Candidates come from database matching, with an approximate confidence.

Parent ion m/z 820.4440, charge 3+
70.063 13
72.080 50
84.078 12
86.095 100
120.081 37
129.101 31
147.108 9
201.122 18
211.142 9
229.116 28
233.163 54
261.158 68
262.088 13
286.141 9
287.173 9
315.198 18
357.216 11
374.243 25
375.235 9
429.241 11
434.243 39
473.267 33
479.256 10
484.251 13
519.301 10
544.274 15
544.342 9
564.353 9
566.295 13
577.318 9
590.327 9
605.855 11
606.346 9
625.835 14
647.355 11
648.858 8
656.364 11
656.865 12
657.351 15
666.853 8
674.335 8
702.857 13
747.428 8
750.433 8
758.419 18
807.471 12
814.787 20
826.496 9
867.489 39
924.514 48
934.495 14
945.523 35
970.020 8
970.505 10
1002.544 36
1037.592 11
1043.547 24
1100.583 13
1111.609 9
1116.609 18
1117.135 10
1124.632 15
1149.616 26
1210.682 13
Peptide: LFLFASKPESSQSIGPILDNPAK
Assignment confidence: near certain, 99%
Could also be: none close
Chemical formula: C113H179N27O34; Calculated mass: 2458.3108 Da; Error: -0.2 ppm; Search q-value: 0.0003; Neutral mass: 2458.310 Da; Order not fixed by the main ion series: L1-F2, S6-K7, P8-Q12, P16-I17, P21-K23
Explained peaks: 70.063 -> Imm-P; 86.095 -> Imm-L/I; 120.081 -> Imm-F; 129.101 -> y1-18; 201.122 -> y2-17; 211.142 -> int PI; 229.116 -> int LD; 233.163 -> a2; 261.158 -> b2; 287.173 -> int ASK; 315.198 -> y3; 374.243 -> b3; 429.241 -> y4; 434.243 -> y8^2; 519.301 -> y10^2; 544.274 -> y5; 657.351 -> y6; 702.857 -> b13-18^2; 807.471 -> b7; 867.489 -> y8; 924.514 -> y9; 934.495 -> y18^2; 970.020 -> y19^2; 1037.592 -> y10; 1043.547 -> y20^2; 1124.632 -> y11

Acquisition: Organism(s): Morus alba. The sample: material: suspension culture cells; extract: total protein, phenol extraction, tryptic digest. Digested with trypsin. Acquisition: CID on 6550 iFunnel Q-TOF LC/MS.